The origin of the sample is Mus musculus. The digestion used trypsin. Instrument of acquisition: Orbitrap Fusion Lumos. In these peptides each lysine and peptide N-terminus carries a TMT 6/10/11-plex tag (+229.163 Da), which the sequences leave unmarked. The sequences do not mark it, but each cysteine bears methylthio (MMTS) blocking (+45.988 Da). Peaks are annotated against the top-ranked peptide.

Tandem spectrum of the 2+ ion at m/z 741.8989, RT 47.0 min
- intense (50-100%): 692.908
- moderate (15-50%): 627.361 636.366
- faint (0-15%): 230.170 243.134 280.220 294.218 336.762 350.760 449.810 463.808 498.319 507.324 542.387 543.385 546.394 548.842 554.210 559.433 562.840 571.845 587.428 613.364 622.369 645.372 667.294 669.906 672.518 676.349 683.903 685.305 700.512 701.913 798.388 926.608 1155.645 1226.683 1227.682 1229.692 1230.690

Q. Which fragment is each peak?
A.
- b1 +K, 587.428
- b2 +L, 700.512
- b4 +PE, 926.608
- b4(2+), 463.808
- b7(2+) +S[+79.9663]EE, 676.349
- y2-18, 243.134
- y6-98, 685.305
- y7-98, 798.388
- b5-98(2+), 498.319
- b6-98(2+), 562.840
- b7-98(2+), 627.361
- a1, 559.433
- a2, 672.518
- prec-98(2+), 692.908
- tag ion, 230.170

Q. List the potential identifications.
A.
- KLPES[+79.9663]EEL, 99%

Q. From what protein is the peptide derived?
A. Myozenin-3 (Myoz3, Q8R4E4), residues 238 to 245.

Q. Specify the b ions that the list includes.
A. b1, b2, b4 and b7.

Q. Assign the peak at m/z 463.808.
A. The peak at m/z 463.808 comes from b4(2+), that is, the first 4 residues (KLPE), charge 2+.

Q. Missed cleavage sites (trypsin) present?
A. Yes; the enzyme missed 1, after K1.